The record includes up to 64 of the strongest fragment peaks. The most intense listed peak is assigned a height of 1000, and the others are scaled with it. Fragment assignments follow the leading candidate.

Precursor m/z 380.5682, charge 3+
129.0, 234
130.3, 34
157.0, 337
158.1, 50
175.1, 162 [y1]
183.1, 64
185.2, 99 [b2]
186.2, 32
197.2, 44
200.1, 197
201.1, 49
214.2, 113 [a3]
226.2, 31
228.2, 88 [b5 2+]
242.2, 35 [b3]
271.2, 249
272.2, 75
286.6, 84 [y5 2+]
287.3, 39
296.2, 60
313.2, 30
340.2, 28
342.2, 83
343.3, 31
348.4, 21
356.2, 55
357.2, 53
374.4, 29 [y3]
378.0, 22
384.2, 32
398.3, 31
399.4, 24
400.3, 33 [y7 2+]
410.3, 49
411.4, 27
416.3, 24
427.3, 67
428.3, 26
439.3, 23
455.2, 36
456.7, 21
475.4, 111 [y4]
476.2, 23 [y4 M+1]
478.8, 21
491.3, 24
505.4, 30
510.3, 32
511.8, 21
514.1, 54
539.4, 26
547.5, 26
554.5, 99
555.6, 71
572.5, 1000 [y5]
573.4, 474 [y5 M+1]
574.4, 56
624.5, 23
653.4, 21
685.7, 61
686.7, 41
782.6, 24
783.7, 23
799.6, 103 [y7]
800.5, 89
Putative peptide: IAGVNIPTAKR (0.99)
Modified residues: none; Bond coverage: 8 of 10; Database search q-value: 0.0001; Protein: Small ribosomal subunit protein uS13 (rpsM, A9W4R8); Order not fixed by the main ion series: I1-A2, A9-K10

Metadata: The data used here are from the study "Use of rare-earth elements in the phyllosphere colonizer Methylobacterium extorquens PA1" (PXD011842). The sample under study is from Methylorubrum extorquens PA1. The sample: strain: PA1; material: bacterial cells. The proteins underwent trypsin digestion. The instrument was Orbitrap Fusion, and the fragmentation method was HCD. The fragment scans are low resolution (about ±0.5 m/z).